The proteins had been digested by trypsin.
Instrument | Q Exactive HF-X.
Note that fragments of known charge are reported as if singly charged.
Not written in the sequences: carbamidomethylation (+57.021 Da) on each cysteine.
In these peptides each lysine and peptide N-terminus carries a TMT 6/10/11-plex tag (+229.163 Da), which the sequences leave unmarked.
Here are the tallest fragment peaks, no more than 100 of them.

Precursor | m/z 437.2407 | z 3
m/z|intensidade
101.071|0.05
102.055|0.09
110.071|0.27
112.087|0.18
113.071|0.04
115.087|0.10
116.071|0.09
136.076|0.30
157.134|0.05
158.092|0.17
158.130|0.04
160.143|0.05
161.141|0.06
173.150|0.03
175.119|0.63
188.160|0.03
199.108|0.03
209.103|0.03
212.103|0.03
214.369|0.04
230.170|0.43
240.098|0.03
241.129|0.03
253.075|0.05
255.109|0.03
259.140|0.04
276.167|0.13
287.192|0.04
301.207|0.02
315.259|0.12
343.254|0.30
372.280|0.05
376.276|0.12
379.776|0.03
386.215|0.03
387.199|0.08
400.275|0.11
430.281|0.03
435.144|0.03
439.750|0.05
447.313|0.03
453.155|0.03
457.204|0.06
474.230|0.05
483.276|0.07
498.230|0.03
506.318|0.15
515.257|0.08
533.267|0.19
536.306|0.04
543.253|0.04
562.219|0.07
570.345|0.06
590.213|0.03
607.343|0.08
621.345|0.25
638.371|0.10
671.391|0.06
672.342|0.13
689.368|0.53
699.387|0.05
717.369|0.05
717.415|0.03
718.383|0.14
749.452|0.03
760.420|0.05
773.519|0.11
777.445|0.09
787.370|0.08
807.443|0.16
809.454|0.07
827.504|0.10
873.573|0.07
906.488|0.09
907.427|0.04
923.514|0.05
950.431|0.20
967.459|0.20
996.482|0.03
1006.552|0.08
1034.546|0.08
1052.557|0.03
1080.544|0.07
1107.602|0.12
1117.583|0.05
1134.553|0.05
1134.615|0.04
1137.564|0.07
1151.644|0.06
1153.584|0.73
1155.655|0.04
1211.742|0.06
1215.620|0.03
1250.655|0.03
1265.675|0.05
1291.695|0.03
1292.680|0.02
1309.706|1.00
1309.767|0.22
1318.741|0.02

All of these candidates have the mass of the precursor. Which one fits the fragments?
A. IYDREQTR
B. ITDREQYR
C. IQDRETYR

A. Matched b and y ions per candidate: 11 for A, 3 for B and 3 for C.

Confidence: near certain, 99%
Fragment assignments: 1309.706 [prec], 175.119 [y1], 689.368 [y5], 230.170 [tag ion], 136.076 [Y immonium], 343.254 [b1], 621.345 [b3], 967.459 [y7], 950.431 [y7-NH3], 533.267 [y4], 112.087 [R-NH3 immonium], 158.092 [y1-NH3], 506.318 [b2], 672.342 [y5-NH3], 276.167 [y2], 315.259 [a1], 102.055 [E immonium], 777.445 [b4], 906.488 [b5], 1006.552 [a6], 1034.546 [b6], 787.370 [y6-NH3], 387.199 [y3-NH3], 515.257 [y4-H2O], 760.420 [b4-NH3], 101.071 [Q immonium], 1117.583 [b7-H2O], 259.140 [y2-NH3], 386.215 [y3-H2O], 749.452 [a4]